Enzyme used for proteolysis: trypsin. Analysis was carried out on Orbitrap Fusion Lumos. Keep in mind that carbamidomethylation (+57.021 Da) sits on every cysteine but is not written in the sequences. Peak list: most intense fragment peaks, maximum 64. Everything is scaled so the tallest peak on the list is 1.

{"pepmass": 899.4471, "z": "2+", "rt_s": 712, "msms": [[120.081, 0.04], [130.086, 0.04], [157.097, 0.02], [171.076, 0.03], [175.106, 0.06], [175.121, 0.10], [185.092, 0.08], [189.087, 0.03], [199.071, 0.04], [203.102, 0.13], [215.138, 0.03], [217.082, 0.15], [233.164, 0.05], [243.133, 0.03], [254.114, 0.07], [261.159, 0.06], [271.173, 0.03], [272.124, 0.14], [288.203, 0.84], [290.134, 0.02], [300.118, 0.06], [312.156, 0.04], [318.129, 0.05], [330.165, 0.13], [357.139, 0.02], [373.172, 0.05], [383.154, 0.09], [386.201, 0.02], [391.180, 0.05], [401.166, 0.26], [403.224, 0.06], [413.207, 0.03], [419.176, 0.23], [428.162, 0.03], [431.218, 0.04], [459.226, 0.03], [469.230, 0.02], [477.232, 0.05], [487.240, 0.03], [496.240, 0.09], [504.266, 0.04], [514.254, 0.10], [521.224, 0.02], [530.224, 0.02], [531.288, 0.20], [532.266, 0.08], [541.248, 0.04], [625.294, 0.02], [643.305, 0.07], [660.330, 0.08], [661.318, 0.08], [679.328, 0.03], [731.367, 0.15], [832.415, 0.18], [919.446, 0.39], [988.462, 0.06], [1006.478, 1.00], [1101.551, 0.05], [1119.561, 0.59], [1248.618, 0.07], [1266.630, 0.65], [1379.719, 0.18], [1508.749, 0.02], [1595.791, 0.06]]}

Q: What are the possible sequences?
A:
1) TTSEIFLSSTAEGADLR, probability 99%

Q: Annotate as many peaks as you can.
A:
- 1006.478: y10
- 288.203: y2
- 1266.630: y12
- 1119.561: y11
- 919.446: y9
- 401.166: b4-H2O
- 419.176: b4
- 531.288: y5
- 832.415: y8
- 1379.719: y13
- 217.082: SE internal
- 731.367: y7
- 272.124: b3-H2O
- 330.165: SEI internal
- 203.102: b2
- 514.254: b5-H2O
- 175.121: y1
- 532.266: b5
- 660.330: y6
- 185.092: b2-H2O
- 661.318: b6-H2O
- 1248.618: y12-H2O
- 643.305: y6-NH3
- 988.462: y10-H2O
- 261.159: IF internal
- 1595.791: y15
- 300.118: TSE-H2O internal
- 175.106: a2
- 318.129: TSE internal
- 391.180: a4
- 233.164: IF-CO internal
- 477.232: SEIF internal
- 1101.551: y11-H2O
- 504.266: a5
- 312.156: SEI-H2O internal
- 120.081: Imm-F
- 199.071: SE-H2O internal
- 189.087: TS internal
- 271.173: y2-NH3
- 243.133: EI internal
- 679.328: b6
- 215.138: EI-CO internal
- 171.076: TS-H2O internal
- 386.201: y3-NH3
- 290.134: b3
- 1508.749: y14